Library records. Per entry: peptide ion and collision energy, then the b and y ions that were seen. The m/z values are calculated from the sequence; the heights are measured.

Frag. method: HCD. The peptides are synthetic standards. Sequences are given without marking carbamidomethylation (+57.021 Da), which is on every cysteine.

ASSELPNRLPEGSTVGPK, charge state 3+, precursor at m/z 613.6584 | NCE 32
159.076|50 <b(2)>
244.166|40 <y(2)>
301.187|80 <y(3)>
375.151|30 <b(4)>
400.255|20 <y(4)>
436.230|20 <y(9)++>
488.235|10 <b(5)>
627.844|30 <y(12)++>
645.357|40 <y(7)>
676.370|999 <y(13)++>
732.912|220 <y(14)++>
774.399|20 <y(8)>
797.433|100 <y(15)++>
840.949|230 <y(16)++>
871.452|90 <y(9)>
884.465|50 <y(17)++>
968.516|10 <b(9)>
984.536|20 <y(10)>

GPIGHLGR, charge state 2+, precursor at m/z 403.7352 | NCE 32
155.081|509 <b(2)>
175.119|210 <y(1)>
232.140|90 <y(2)>
241.645|60 <y(4)++>
268.166|30 <b(3)>
270.156|70 <y(5)++>
325.187|20 <b(4)>
326.698|20 <y(6)++>
345.224|170 <y(3)>
375.224|70 <y(7)++>
462.246|20 <b(5)>
482.283|180 <y(4)>
539.305|999 <y(5)>
652.389|460 <y(6)>

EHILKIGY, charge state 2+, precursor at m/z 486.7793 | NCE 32
182.081|999 <y(1)>
239.103|300 <y(2)>
267.109|729 <b(2)>
352.187|70 <y(3)>
380.193|290 <b(3)>
396.242|50 <b(7)++>
422.258|330 <y(7)++>
480.282|320 <y(4)>
493.277|80 <b(4)>
593.366|380 <y(5)>
706.450|230 <y(6)>

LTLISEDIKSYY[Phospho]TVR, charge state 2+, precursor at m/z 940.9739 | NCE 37
175.119|470 <y(1)>
215.139|529 <b(2)>
274.187|60 <y(2)>
328.223|220 <b(3)>
375.235|60 <y(3)>
555.273|120 <y(8)++>
618.265|130 <y(4)>
720.824|180 <y(11)++>
772.409|80 <b(7)>
777.366|90 <y(12)++>
781.328|220 <y(5)>
833.908|100 <y(13)++>
868.360|999 <y(6)>
884.432|80 <y(14)++>
996.455|709 <y(7)>
1109.539|529 <y(8)>
1224.566|290 <y(9)>
1353.609|90 <y(10)>
1440.641|669 <y(11)>
1553.725|100 <y(12)>

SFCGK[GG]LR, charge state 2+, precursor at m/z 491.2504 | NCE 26
175.119|60 <y(1)>
235.108|190 <b(2)>
288.203|60 <y(2)>
374.200|420 <y(5)++>
395.138|60 <b(3)>
447.734|140 <y(6)++>
530.341|40 <y(3)>
587.362|480 <y(4)>
747.393|999 <y(5)>
807.382|20 <b(6)>
894.461|10 <y(6)>

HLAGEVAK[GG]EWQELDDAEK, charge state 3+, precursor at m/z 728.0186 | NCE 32
147.113|260 <y(1)>
251.150|999 <b(2)>
276.155|110 <y(2)>
322.187|140 <b(3)>
347.193|300 <y(3)>
379.209|60 <b(4)>
460.751|40 <b(8)++>
462.219|300 <y(4)>
508.251|390 <b(5)>
525.272|50 <b(9)++>
577.246|320 <y(5)>
607.320|539 <b(6)>
618.312|40 <b(10)++>
678.357|759 <b(7)>
682.341|30 <b(11)++>
690.330|569 <y(6)>
746.863|30 <b(12)++>
752.849|60 <y(11)++>
788.368|40 <y(12)++>
819.373|669 <y(7)>
920.495|140 <b(8)>
947.432|410 <y(8)>
966.453|90 <y(16)++>
1049.537|200 <b(9)>
1133.511|579 <y(9)>
1262.554|360 <y(10)>
1504.691|50 <y(11)>
1575.729|40 <y(12)>

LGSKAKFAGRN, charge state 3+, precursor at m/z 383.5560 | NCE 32
171.113|80 <b(2)>
282.648|50 <y(5)++>
346.183|320 <y(3)>
346.696|60 <y(6)++>
382.214|50 <y(7)++>
417.220|689 <y(4)>
446.262|140 <y(8)++>
489.778|160 <y(9)++>
518.288|749 <y(10)++>
564.289|999 <y(5)>
692.384|689 <y(6)>
763.421|809 <y(7)>

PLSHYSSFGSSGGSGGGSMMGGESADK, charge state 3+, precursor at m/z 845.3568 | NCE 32
147.113|250 <y(1)>
211.144|130 <b(2)>
262.140|190 <y(2)>
333.177|110 <y(3)>
420.209|340 <y(4)>
532.246|90 <b(10)++>
549.251|100 <y(5)>
598.298|130 <b(5)>
606.273|210 <y(6)>
632.783|80 <b(13)++>
663.294|999 <y(7)>
685.330|70 <b(6)>
733.321|80 <b(16)++>
772.362|160 <b(7)>
794.335|699 <y(8)>
919.431|170 <b(8)>
925.375|240 <y(9)>
976.452|270 <b(9)>
1012.407|240 <y(10)>
1063.484|150 <b(10)>
1069.429|230 <y(11)>
1126.450|350 <y(12)>
1183.472|330 <y(13)>
1207.538|140 <b(12)>
1270.504|110 <y(14)>
1327.525|80 <y(15)>